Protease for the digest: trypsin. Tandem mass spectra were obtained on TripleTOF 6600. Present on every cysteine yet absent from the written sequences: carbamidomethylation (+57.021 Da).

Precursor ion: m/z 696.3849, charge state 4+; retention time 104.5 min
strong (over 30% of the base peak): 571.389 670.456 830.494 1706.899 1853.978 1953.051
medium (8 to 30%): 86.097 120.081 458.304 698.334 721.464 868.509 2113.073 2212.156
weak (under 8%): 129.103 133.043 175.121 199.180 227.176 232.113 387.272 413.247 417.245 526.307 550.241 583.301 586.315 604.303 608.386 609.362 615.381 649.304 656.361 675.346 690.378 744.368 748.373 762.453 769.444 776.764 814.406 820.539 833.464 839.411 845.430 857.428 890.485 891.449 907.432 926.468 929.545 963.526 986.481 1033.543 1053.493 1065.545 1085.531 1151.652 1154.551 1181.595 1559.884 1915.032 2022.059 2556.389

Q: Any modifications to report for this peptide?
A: None.

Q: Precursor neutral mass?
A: Result 2781.510 Da; calc: (m/z − 1.00728) × 4.

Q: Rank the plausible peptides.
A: LLDALKDVPEAERGAQFVCVLALVR
Est. probability: 99%

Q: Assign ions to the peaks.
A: 86.097 Imm-L/I; 120.081 Imm-F; 133.043 Imm-C(cam); 175.121 y1; 199.180 a2; 227.176 b2; 387.272 y3; 413.247 b4; 458.304 y4; 571.389 y5; 670.456 y6; 769.444 b7; 830.494 y7; 845.430 b16-NH3²⁺; 868.509 b8; 890.485 y24³⁺; 929.545 y8; 1706.899 b16; 1853.978 b17; 1915.032 y17; 1953.051 b18; 2113.073 b19; 2212.156 b20; 2556.389 y23

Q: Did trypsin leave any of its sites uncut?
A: Number missed: 2, directly after K6 and R13.

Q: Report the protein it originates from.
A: dITP/XTP pyrophosphatase (BK673_09840, A0A423P949), residues 103 to 127 (not unique: other genes encoding it, 8).